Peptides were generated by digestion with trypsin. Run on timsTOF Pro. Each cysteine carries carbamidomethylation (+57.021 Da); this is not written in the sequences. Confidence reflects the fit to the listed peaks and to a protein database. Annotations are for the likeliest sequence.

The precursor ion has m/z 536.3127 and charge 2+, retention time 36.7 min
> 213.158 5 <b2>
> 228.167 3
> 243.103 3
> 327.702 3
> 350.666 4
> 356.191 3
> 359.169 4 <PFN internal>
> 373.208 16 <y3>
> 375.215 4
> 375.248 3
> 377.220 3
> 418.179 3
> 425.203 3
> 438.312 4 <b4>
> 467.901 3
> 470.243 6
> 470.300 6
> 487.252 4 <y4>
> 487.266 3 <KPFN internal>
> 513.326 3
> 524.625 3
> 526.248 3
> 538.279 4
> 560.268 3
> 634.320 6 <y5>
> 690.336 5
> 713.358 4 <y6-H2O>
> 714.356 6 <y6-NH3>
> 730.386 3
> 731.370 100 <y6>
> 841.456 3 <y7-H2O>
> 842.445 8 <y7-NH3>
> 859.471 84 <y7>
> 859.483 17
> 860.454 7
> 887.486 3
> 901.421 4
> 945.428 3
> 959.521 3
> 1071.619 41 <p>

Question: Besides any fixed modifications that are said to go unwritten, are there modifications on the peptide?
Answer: No modification to report.

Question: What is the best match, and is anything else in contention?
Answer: IVKPFNPEK
Probability: 0.99